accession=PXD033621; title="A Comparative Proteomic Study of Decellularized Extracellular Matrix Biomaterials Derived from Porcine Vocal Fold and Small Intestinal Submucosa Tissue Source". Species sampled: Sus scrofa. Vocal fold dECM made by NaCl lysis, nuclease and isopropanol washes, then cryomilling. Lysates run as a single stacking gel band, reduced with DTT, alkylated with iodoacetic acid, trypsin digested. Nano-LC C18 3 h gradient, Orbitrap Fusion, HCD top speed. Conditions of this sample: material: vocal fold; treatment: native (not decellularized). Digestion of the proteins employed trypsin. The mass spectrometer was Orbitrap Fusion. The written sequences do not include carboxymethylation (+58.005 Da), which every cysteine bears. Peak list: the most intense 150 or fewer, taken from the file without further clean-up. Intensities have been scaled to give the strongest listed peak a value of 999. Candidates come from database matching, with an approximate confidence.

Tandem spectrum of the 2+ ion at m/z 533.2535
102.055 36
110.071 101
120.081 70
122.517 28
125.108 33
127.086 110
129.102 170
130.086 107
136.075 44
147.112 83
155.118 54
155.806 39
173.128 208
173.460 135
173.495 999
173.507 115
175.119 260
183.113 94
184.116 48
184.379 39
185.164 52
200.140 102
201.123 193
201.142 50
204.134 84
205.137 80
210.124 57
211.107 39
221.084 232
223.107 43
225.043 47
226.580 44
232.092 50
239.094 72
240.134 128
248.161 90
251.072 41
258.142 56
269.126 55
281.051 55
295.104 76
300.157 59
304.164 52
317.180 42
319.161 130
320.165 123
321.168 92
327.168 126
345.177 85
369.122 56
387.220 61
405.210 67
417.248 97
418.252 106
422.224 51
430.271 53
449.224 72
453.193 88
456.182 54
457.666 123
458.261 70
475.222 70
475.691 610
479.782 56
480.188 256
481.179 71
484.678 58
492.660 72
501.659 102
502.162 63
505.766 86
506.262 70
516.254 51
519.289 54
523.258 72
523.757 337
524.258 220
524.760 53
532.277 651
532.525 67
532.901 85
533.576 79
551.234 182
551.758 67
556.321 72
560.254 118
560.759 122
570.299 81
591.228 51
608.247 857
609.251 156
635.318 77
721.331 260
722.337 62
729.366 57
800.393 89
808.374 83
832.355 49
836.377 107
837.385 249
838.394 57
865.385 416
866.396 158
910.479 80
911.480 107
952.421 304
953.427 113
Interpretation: LSGSLGAGSCR
Conf.: very high, 99%
Mods: only the fixed ones
Theoretical neutral mass: 1064.4921 Da
Precursor error: +0.4 ppm
Matched intensity: 30%
Observed mass: 1064.492 Da
Order taken from the database: G6-A7, G8-C10
Fragment assignments:
a2	173.128
y1	175.119
b2-H2O	183.113
b2	201.123
int. SGS	232.092
b3-H2O	240.134
b3	258.142
a4	317.180
b4-H2O	327.168
b4	345.177
b5	458.261
y4	480.188
y6	608.247
y6 iso1	609.251
y7	721.331
y7 iso1	722.337
y9	865.385
y9 iso1	866.396
y10	952.421
y10 iso1	953.427